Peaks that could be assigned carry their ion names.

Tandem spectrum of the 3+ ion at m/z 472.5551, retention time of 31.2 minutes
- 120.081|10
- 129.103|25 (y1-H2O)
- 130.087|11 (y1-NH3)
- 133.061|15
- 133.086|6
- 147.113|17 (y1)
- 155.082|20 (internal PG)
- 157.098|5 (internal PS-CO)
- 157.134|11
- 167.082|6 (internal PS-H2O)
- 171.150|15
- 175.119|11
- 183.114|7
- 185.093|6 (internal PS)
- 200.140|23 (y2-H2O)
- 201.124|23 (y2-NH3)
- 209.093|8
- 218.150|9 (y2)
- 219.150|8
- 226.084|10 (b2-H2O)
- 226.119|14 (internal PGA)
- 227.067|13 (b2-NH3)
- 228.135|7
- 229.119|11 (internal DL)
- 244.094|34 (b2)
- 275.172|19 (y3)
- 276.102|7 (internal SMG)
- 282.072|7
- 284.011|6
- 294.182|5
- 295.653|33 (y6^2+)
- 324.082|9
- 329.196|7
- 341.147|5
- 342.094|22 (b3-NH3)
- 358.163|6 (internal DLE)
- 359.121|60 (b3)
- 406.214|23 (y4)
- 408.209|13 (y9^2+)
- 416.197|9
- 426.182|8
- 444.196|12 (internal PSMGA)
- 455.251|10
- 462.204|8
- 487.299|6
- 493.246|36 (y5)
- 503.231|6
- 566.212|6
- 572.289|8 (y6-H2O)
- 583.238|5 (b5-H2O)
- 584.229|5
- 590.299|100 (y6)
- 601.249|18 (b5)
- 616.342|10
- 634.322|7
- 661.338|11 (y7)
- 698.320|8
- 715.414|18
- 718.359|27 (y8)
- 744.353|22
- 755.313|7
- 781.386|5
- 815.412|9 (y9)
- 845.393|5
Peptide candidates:
#1 DQDLEPGAPSMGAK - confident, 99%
Protein: Bifunctional glutamate/proline--tRNA ligase (EPRS1, P07814)
Residues: 1464-1477
Species: Homo sapiens
Measured neutral mass: 1414.643 Da

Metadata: Sample: Homo sapiens. The digesting enzyme was trypsin. The technique used to fragment the peptides was HCD.